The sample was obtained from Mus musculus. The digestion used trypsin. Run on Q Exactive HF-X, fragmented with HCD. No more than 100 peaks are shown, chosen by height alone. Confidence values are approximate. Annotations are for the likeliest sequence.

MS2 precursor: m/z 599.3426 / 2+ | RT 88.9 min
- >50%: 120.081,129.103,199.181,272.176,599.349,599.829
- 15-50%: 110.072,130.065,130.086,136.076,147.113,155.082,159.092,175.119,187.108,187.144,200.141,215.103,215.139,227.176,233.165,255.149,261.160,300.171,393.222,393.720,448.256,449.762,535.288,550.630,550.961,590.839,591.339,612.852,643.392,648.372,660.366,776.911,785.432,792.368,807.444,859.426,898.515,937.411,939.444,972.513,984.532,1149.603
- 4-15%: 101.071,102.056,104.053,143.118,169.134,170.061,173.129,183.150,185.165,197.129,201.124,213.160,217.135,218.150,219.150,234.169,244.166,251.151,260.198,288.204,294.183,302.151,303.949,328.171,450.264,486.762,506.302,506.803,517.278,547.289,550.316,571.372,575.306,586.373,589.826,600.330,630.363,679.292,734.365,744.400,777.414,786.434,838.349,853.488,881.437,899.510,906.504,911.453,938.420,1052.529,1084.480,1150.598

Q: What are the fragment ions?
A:
ion	m/z
y1 +K	147.113
y2 +F	294.183
y4 +PG	448.256
y5 +S	535.288
y6 +L	648.372
y7 +H	785.432
y7++	393.222
y8 +I	898.515
y8++	449.762
y9++ +L	506.302
b2 +WL	300.171
b4 +IH	550.316
y1-H2O	129.103
y1-NH3	130.086
y5-H2O	517.278
y6-H2O	630.363
a2	272.176
internal PGF	302.151
imm. H	110.072
imm. F	120.081
imm. W	159.092
y7++ isotope	393.720
y8++ isotope	450.264
y9++ isotope	506.803
y7 isotope	786.434
y8 isotope	899.510

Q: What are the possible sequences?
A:
#1 WLIHLSPGFK	99%

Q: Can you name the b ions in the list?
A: b2 and b4.

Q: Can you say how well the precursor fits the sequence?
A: Calculation gives m/z 599.3426, hence an error of 0.0 ppm.

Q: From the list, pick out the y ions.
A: y1, y2, y4, y5, y6, y7, y8 and y9.